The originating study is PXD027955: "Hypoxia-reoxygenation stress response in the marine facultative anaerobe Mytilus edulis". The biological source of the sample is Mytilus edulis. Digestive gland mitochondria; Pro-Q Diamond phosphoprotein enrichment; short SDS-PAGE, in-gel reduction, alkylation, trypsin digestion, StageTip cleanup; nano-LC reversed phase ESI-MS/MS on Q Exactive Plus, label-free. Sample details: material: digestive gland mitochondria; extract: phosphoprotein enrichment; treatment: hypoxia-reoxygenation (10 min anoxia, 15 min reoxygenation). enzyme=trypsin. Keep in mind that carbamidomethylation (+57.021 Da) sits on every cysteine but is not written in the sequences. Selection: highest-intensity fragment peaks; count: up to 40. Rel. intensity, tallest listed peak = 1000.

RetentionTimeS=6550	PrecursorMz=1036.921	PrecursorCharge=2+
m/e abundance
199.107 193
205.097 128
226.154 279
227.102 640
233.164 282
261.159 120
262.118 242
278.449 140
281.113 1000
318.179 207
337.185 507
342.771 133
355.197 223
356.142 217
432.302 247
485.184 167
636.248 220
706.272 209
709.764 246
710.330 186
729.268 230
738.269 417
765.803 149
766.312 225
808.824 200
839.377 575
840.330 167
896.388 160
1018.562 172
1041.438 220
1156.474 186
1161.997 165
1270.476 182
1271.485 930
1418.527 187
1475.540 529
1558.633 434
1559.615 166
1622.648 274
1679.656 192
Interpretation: KPEPEEESDDDM[Oxidation]GFGLFD (confidence 99%)
PTMs: oxidation on M12; Chemical formula: C88H125N19O37S; Calculated monoisotopic mass: 2071.8204 Da; Bonds covered: 11 of 17; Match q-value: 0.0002
Peak annotations: y(2) 281.113, b(11) 1271.485, internal-PE 227.102, b(7) 839.377, b(13) 1475.540, b(3)-H2O 337.185, b(13)²⁺ 738.269, internal-LF-CO 233.164, b(2) 226.154, b(12)²⁺ 709.764, internal-GFG 262.118, b(13)-H2O²⁺ 729.268, b(3) 355.197, b(11)²⁺ 636.248, b(9) 1041.438, internal-EPE 356.142, internal-FGL 318.179, internal-PE-CO 199.107, b(15) 1679.656, b(12) 1418.527, b(10) 1156.474, b(6) 710.330, internal-EPEE 485.184, b(15)²⁺ 840.330, internal-GF 205.097, internal-LF 261.159